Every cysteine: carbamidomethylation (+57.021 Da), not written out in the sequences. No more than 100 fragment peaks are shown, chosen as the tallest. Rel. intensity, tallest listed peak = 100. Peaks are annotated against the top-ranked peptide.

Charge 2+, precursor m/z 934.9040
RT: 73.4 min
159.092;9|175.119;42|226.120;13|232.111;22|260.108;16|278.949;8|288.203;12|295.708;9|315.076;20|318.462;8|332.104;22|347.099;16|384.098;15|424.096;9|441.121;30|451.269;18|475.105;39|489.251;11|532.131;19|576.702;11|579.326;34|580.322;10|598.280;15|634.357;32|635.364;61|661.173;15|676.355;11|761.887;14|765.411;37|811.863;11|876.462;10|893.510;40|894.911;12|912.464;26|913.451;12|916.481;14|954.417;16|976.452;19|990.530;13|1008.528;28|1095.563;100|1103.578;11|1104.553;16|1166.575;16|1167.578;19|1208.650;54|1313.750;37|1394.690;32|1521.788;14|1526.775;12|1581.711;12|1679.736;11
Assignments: 175.119 is y1 +R, 288.203 is y2 +I, 451.269 is y3 +Y, 579.326 is y4 +Q, 765.411 is y5 +W, 893.510 is y6 +K, 1008.528 is y7 +D, 1095.563 is y8 +S, 1208.650 is y9 +I, 1394.690 is y11 +GE, 315.076 is b3 +CGN[-17.0265], 475.105 is b4 +C, 532.131 is b5 +G, 661.173 is b6 +E, 876.462 is y6-NH3, 990.530 is y7-H2O, 159.092 is Imm-W
Match: CGN[-17.0265]CGEISDKWQYIR
Confidence: 75%
Precursor neutral mass: 1867.793 Da

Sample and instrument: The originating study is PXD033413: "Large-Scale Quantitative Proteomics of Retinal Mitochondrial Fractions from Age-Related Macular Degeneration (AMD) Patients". Species of origin: Homo sapiens. Sample conditions: material: retinal pigment epithelium, organelle-enriched fraction; clinical group: early AMD (Minnesota Grading System stage 2). Proteolysis: trypsin. The instrument was Orbitrap Fusion Lumos.